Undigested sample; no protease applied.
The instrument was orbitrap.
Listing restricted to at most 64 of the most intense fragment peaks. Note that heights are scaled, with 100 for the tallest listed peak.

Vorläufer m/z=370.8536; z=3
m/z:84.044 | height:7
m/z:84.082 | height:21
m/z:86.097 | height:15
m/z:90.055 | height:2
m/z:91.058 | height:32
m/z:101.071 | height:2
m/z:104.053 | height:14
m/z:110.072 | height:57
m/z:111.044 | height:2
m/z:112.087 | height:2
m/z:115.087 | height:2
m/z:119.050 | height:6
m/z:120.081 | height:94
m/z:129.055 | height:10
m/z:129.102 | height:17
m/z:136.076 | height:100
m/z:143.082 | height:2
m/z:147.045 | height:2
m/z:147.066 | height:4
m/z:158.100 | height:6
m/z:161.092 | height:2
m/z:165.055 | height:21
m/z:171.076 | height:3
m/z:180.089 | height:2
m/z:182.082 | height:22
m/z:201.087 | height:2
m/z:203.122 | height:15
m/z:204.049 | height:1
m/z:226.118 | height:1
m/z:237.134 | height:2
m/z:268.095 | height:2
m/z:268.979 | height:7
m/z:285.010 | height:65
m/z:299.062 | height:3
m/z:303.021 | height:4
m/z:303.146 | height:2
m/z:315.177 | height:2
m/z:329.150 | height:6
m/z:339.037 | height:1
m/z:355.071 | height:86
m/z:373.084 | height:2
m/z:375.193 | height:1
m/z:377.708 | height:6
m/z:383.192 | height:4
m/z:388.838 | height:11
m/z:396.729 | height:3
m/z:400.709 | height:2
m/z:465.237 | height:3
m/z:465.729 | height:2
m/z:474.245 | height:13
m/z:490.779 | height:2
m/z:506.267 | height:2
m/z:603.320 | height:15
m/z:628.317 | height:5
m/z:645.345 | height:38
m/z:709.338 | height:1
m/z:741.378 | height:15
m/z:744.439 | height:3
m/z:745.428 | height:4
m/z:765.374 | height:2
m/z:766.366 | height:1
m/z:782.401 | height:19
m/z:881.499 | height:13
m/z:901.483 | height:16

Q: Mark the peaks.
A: 110.072 [imm(H)] | 112.087 [imm(R-NH3)] | 120.081 [imm(F)] | 136.076 [imm(Y)] | 161.092 [a2] | 171.076 [b2-H2O] | 182.082 [y1] | 303.146 [y4-NH3 2+] | 315.177 [int. TRG] | 329.150 [y2] | 383.192 [b7-NH3 2+] | 465.237 [b8 2+] | 628.317 [b6-NH3] | 645.345 [b6] | 709.338 [y5] | 765.374 [b7-NH3] | 766.366 [y6] | 782.401 [b7]

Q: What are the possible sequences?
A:
* STRGSRHFY, 0.99

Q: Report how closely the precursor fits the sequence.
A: The theoretical m/z is 370.8528, which gives an error of +2.1 ppm.

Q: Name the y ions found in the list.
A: y1, y2, y5 and y6.

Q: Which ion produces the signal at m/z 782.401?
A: The identity of the m/z 782.401 peak is b7: the first 7 residues (STRGSRH), charge 1+.

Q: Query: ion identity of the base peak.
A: m/z 136.076 = imm(Y); the immonium ion of tyrosine.